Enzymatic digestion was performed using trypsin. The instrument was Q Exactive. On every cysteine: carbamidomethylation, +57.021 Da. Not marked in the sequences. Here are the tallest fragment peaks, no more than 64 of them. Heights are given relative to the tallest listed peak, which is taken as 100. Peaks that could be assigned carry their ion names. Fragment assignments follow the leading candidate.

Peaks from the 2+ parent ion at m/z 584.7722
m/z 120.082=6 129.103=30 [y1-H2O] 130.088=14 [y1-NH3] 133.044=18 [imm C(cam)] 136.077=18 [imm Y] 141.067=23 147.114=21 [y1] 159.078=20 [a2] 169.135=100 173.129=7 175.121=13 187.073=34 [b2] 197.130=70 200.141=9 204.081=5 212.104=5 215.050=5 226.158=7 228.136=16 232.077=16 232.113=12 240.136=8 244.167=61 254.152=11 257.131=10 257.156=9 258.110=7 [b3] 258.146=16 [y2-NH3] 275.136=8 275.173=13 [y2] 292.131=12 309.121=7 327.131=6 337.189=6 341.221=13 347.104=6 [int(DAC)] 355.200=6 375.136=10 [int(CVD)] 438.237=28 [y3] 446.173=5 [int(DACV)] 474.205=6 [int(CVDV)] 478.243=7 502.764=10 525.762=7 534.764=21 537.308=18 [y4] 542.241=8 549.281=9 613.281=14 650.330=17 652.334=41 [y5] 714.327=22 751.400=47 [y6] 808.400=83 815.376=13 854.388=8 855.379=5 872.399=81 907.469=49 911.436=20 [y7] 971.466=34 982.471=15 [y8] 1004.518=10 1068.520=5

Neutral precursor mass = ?
1167.530 Da = 2 × (m/z − 1.00728).

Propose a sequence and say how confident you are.
ADACVDVYQK
Estimated confidence: 0.99